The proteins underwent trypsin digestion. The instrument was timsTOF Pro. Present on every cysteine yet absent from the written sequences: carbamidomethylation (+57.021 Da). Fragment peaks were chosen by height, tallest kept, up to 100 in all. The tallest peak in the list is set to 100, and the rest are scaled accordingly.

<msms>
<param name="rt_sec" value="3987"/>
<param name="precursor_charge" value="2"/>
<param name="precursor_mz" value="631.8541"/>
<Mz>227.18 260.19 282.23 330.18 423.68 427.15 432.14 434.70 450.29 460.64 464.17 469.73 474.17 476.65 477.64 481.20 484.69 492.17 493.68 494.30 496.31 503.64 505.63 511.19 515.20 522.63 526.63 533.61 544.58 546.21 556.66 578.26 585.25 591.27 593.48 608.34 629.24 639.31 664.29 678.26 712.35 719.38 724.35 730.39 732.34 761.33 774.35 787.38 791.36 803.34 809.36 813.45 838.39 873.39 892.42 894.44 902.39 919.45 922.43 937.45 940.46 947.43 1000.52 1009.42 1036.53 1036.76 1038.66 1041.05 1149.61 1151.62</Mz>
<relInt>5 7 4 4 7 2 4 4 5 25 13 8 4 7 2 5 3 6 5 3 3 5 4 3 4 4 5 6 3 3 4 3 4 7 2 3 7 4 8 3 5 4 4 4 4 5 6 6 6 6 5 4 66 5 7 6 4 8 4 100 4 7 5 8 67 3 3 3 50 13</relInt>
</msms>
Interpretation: ILVVDDNFSLK, very strong
Precursor mass error: +1.5 ppm
Intensity explained: 52%
Neutral mass: 1261.694 Da
Fragment assignments:
227.18	b2
260.19	y2
464.17	internal DNFS
492.17	internal DDNF
494.30	y4
608.34	y5
838.39	y7
919.45	y8-H2O
937.45	y8
1036.53	y9
1149.61	y10